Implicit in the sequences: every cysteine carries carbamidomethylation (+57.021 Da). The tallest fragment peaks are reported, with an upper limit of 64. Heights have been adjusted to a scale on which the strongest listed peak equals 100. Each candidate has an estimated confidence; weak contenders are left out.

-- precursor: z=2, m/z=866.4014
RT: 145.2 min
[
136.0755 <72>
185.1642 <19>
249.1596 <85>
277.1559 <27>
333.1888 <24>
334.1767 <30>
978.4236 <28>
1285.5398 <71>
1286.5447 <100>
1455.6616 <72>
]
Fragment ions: 333.1888: y3+ +GTR, 978.4236: y8+, 1285.5398: y11+ +GSY, 1455.6616: y13+ +GL, 277.1559: b2+ +YL, 334.1767: b3+ +G, 249.1596: a2+, 136.0755: Y immonium, 1286.5447: y11+ isotope
Best hit: YLGLGSYSQWDEGTR
Certainty: fairly high, 90%
Lower-ranked matches: -
Modified residues: none
Chemical formula: C77H110N20O26
Calculated monoisotopic mass: 1730.7900 Da
Precursor error: -1.0 ppm
Backbone bonds with an ion: 5 of 14
Observed mass: 1730.788 Da

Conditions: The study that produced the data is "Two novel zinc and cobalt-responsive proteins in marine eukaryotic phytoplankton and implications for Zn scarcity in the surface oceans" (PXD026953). Sample conditions: organism: Thalassiosira pseudonana; strain: CCMP1335; material: whole cells; treatment: zinc added (no cobalt); time: log phase; medium: EDTA-buffered trace metal seawater medium. Proteolysis: trypsin. Source instrument: Q Exactive.